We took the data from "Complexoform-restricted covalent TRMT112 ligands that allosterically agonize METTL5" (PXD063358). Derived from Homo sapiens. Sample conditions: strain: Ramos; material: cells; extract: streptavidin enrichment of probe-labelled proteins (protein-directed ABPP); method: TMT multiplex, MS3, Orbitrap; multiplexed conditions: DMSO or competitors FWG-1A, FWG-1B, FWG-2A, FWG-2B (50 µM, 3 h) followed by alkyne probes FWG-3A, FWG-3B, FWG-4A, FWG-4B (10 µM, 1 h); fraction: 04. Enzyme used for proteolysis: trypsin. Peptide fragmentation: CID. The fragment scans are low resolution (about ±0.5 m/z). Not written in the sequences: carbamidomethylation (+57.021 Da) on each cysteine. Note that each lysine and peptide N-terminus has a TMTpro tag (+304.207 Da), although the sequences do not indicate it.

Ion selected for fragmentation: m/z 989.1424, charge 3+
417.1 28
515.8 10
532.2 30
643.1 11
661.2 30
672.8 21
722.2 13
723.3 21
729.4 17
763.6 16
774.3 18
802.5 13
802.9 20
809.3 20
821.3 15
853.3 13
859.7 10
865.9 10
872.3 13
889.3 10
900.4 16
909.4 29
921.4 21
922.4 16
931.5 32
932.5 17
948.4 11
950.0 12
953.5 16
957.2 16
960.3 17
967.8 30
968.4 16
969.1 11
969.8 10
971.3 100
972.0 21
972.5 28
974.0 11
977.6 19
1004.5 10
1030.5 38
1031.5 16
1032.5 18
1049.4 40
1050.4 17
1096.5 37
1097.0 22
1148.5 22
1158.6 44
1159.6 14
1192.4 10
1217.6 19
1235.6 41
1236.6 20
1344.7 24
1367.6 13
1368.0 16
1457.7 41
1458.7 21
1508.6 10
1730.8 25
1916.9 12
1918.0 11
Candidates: {"VDPDAEVQGEICLSVQM[+15.9949]LEDGQGR": "99%"}
PTMs: oxidation on M17 | Formula: C116[13C]7H202N32[15N]2O46S2 | Precursor error: -2.6 ppm | Cleavages seen: 16 of 23 | Source protein: RasGAP-activating-like protein 1 (RASAL1, O95294) | Position in protein: 110-133 | Protein's organism: Homo sapiens | Neutral mass: 2964.405 Da
Identified fragments:
y4: 417.1
y5: 532.2
y6: 661.2
y7: 774.3
y8: 921.4
y9: 1049.4
y10: 1148.5
y11: 1235.6
y13: 1508.6
y17^2: 968.4
b5: 802.5
b6: 931.5
b7: 1030.5
b8: 1158.6
b10: 1344.7
b11: 1457.7
b11^2: 729.4
b12^2: 809.3
b13: 1730.8
b13^2: 865.9
b14^2: 909.4
b15: 1916.9
b17^2: 1096.5
b22^2: 1368.0
y9-NH3: 1032.5
b15-H2O^2: 950.0
b19^2 or y11-H2O: 1217.6
b6 isotope: 932.5
b7 isotope: 1031.5
y9 isotope: 1050.4
b8 isotope: 1159.6
y11 isotope: 1236.6
b11 isotope: 1458.7
b15 isotope: 1918.0